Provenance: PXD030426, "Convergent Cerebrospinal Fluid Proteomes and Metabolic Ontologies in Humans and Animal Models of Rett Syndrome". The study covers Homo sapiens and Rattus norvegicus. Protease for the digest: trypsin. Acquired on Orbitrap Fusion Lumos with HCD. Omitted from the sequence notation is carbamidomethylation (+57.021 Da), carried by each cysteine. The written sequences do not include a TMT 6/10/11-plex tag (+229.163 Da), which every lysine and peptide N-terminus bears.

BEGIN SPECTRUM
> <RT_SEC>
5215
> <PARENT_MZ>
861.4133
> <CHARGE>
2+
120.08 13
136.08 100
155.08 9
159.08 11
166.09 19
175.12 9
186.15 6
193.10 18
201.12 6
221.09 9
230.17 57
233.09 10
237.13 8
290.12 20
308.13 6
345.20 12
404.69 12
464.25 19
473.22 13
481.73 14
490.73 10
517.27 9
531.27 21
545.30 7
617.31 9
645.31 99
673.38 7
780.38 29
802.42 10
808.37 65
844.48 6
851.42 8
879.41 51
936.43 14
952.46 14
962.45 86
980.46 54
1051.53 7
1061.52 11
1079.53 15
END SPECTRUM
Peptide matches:
1. DGENYATVVGYSAF	99%
Modified residues: only the fixed ones
Calculated mass: 1720.8147 Da
Error: -1.6 ppm
Organism: Homo sapiens
Interpreted peaks:
| m/z | ion |
|---|---|
| 136.08 | immonium Y |
| 645.31 | b4 |
| 962.45 | b7-H2O |
| 808.37 | b5 |
| 230.17 | tag ion |
| 980.46 | b7 |
| 879.41 | b6 |
| 780.38 | a5 |
| 531.27 | b3 |
| 290.12 | internal-GYS-H2O |
| 166.09 | y1 |
| 193.10 | internal-GY-CO |
| 1079.53 | b8 |
| 952.46 | a7 |
| 120.08 | immonium F |
| 345.20 | b1 |
| 1061.52 | b8-H2O |
| 159.08 | internal-SA |
| 221.09 | internal-GY |
| 617.31 | a4 |
| 851.42 | a6 |
| 237.13 | y2 |
| 1051.53 | a8 |
| 308.13 | internal-GYS |
| 201.12 | internal-TV |